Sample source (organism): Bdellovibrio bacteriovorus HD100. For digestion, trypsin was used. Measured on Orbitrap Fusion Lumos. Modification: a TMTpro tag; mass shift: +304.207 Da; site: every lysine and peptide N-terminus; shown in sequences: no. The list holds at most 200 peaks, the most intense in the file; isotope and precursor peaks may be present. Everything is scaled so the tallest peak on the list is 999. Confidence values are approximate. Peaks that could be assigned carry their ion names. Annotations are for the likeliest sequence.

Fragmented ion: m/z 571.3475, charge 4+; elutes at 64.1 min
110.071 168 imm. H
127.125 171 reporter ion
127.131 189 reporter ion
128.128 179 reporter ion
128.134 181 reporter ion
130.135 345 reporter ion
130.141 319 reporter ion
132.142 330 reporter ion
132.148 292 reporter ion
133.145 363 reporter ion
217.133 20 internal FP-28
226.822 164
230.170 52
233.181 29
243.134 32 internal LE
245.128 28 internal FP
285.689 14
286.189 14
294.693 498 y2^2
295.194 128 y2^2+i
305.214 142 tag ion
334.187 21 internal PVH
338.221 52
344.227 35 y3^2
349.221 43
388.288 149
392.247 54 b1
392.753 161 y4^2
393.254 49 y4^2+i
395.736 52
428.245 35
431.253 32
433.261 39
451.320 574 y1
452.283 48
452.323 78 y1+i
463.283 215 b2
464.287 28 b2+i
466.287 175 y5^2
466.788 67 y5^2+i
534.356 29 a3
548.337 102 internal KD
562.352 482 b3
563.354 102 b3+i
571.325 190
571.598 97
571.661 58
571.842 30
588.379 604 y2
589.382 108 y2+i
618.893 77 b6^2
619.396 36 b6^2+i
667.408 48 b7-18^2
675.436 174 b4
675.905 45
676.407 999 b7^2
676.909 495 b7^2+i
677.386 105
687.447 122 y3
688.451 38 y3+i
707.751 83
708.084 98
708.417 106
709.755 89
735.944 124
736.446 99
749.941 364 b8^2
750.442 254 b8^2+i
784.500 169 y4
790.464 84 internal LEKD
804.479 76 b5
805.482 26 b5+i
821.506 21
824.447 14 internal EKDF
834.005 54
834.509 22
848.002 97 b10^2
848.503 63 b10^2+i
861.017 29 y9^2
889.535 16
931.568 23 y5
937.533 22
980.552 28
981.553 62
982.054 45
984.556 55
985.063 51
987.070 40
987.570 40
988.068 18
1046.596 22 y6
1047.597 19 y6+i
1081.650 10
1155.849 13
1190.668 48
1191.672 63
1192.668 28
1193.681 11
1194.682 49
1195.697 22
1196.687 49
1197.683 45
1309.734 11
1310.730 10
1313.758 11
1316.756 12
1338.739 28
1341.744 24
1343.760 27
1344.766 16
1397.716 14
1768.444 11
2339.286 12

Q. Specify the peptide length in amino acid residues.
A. 12 residues.

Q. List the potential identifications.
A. SAVLEKDFPVHK
Probability correct: 99%

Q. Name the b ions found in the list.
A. b1, b2, b3, b4, b5, b6, b7, b8 and b10.